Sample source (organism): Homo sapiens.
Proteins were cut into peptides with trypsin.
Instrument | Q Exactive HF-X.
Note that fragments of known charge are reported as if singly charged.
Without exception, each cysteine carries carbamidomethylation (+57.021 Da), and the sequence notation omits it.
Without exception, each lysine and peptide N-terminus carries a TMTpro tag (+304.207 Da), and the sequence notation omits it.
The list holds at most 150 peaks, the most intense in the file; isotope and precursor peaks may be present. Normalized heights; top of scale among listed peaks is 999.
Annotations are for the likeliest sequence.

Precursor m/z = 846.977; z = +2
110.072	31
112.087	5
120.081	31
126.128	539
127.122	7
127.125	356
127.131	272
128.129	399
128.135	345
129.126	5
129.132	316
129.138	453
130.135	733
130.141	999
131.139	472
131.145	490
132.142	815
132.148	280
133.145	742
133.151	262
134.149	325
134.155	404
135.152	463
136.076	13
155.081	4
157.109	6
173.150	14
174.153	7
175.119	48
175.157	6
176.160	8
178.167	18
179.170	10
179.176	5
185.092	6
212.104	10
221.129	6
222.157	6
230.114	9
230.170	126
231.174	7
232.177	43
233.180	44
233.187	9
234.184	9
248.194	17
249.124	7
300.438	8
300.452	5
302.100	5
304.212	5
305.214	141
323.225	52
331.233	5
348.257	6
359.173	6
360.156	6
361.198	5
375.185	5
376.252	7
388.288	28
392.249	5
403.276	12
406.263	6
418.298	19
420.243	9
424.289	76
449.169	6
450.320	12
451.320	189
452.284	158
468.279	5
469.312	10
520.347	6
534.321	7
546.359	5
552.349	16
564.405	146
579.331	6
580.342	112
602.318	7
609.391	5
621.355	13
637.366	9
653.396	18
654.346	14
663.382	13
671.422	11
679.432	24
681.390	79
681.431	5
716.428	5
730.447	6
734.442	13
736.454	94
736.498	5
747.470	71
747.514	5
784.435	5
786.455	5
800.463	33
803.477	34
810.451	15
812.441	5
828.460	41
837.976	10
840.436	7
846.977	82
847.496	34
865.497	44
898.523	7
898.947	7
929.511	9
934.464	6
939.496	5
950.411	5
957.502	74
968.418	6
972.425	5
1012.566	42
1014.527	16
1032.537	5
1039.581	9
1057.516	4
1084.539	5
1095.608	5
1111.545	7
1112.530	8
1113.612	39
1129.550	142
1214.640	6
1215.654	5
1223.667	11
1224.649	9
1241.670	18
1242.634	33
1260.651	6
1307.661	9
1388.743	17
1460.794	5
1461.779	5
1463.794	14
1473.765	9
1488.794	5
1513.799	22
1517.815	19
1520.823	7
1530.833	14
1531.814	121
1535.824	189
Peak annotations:
mz,ion
451.320,y1 +K
564.405,y2 +L
679.432,y3 +D
736.454,y4 +G
865.497,y5 +E
1012.566,y6 +F
1113.612,y7 +T
1241.670,y8 +Q
452.284,b1 +F
580.342,b2 +Q
681.390,b3 +T
828.460,b4 +F
957.502,b5 +E
1014.527,b6 +G
1129.550,b7 +D
1242.634,b8 +L
1095.608,y7-H2O
1223.667,y8-H2O
1224.649,y8-NH3
663.382,b3-H2O
810.451,b4-H2O
939.496,b5-H2O
1111.545,b7-H2O
1112.530,b7-NH3
424.289,a1
552.349,a2
653.396,a3
800.463,a4
929.511,a5
1214.640,a8
837.976,precursor-H2O^2+
846.977,precursor^2+
212.104,internal-QT-H2O
221.129,internal-TF-CO
230.114,internal-QT
249.124,internal-TF
302.100,internal-EGD
449.169,internal-FEGD
120.081,imm(F)
305.214,whole tag
126.128,tag reporter
127.122,tag reporter
127.125,tag reporter
127.131,tag reporter
128.129,tag reporter
128.135,tag reporter
129.126,tag reporter
129.132,tag reporter
129.138,tag reporter
130.135,tag reporter
130.141,tag reporter
131.139,tag reporter
131.145,tag reporter
132.142,tag reporter
132.148,tag reporter
133.145,tag reporter
133.151,tag reporter
134.149,tag reporter
134.155,tag reporter
135.152,tag reporter
1215.654,a8 13C
Assignment: FQTFEGDLK - near certain, 99%
Modifications: only the fixed ones
Molecular formula: C66[13C]14H123N13[15N]4O22
Theoretical neutral mass: 1691.9380 Da
Explained intensity: 88%
Source protein: Matrix metalloproteinase-9 (MMP9, P14780)
Organism: Homo sapiens